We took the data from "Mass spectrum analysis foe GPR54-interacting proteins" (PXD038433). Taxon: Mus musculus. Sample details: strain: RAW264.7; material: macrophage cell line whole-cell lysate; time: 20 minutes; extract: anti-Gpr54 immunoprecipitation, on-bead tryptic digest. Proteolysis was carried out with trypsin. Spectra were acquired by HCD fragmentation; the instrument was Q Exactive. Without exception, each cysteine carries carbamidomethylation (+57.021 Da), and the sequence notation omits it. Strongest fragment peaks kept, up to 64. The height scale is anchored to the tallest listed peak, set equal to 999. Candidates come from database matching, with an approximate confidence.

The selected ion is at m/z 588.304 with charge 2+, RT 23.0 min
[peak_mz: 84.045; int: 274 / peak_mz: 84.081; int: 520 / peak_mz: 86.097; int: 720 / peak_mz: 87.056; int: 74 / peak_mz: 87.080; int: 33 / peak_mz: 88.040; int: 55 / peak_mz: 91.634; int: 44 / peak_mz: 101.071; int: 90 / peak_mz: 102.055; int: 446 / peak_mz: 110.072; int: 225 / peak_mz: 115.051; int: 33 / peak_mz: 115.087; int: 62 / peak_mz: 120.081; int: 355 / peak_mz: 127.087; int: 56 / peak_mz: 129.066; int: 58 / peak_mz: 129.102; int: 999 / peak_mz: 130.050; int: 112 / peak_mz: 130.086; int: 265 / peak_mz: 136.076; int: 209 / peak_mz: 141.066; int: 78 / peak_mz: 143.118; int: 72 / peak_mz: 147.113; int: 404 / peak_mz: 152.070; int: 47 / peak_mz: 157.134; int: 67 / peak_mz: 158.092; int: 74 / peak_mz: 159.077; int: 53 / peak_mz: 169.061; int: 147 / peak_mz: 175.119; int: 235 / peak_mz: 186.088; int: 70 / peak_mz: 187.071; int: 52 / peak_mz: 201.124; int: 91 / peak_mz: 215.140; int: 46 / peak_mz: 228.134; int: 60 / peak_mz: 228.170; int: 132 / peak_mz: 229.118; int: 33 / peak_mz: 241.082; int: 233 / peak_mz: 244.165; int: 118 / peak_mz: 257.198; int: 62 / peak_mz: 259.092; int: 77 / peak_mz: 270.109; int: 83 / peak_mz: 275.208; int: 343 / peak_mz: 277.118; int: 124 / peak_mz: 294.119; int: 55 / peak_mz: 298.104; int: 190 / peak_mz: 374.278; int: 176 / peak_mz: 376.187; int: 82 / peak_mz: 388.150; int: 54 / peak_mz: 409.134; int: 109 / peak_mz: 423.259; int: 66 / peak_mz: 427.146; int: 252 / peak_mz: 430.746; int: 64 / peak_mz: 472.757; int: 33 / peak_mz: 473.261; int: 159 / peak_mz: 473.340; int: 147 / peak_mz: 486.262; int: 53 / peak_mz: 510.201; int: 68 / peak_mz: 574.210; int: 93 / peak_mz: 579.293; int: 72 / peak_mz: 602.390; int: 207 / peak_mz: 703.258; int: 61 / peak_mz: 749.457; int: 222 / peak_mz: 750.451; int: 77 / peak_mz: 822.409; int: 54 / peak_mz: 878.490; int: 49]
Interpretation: [Gln->pyro-Glu]-QGEEFEVVKK
Match confidence: very high
PTMs: cyclisation to pyroglutamate on the N-terminus | Chemical formula: C53H82N12O18 | Explained intensity: 58% | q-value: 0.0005 | From protein: RNA exonuclease 4 (Rexo4, Q6PAQ4) | Taxon: Mus musculus
Identified fragments: 147.113 = y1+ +K; 275.208 = y2+ +K; 374.278 = y3+ +V; 602.390 = y5+ +EV; 749.457 = y6+ +F; 169.061 = b2+ +[Gln->pyro-Glu]-QG; 298.104 = b3+ +E; 427.146 = b4+ +E; 574.210 = b5+ +F; 703.258 = b6+ +E; 129.102 = y1-H2O+; 130.086 = y1-NH3+; 257.198 = y2-H2O+; 430.746 = y7-H2O++; 409.134 = b4-H2O+; 84.045 = a1+; 141.066 = a2+; 270.109 = a3+; 579.293 = p-H2O++; 376.187 = internal FEV; 84.081 = Imm-K-NH3; 101.071 = Imm-Q; 102.055 = Imm-E; 120.081 = Imm-F